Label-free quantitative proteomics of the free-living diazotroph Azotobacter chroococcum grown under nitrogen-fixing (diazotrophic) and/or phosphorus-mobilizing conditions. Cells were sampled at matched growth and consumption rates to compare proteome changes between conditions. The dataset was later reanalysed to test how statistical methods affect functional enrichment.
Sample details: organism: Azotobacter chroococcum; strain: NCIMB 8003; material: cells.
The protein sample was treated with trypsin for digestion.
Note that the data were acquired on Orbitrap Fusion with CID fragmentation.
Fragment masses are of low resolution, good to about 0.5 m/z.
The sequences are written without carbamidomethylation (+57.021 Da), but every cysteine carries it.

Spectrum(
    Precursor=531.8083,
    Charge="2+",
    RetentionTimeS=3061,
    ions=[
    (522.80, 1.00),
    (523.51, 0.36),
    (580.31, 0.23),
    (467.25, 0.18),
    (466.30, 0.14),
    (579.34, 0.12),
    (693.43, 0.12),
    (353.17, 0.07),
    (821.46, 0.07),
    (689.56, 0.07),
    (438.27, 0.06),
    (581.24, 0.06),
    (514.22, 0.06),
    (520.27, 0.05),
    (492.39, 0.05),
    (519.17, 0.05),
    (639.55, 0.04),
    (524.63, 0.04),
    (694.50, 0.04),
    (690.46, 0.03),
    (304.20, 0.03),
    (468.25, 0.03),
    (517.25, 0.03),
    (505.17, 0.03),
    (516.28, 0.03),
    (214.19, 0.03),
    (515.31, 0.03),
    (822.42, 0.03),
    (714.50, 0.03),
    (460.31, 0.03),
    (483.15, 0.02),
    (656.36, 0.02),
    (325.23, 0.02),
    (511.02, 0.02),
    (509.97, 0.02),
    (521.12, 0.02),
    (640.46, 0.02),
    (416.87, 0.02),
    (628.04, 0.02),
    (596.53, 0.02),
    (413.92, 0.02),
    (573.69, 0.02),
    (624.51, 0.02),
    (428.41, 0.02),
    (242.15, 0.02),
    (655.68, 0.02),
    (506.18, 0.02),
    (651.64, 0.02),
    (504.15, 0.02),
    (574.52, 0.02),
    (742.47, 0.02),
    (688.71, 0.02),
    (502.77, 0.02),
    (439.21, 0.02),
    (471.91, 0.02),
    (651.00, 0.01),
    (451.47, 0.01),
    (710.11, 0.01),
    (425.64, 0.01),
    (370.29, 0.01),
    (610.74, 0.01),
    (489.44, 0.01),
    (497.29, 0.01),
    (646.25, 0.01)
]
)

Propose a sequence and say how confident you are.
#1 QLGAILYER, confident, 99%

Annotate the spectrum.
{"a2": 214.19, "y2": 304.20, "b4-17": 353.17, "b5-17": 466.30, "y3": 467.25, "y3 iso1": 468.25, "prec-18^2": 522.80, "b6-17": 579.34, "y4": 580.31, "y4 iso1": 581.24, "b6": 596.53, "y5": 693.43, "y5 iso1": 694.50, "y7": 821.46, "y7 iso1": 822.42}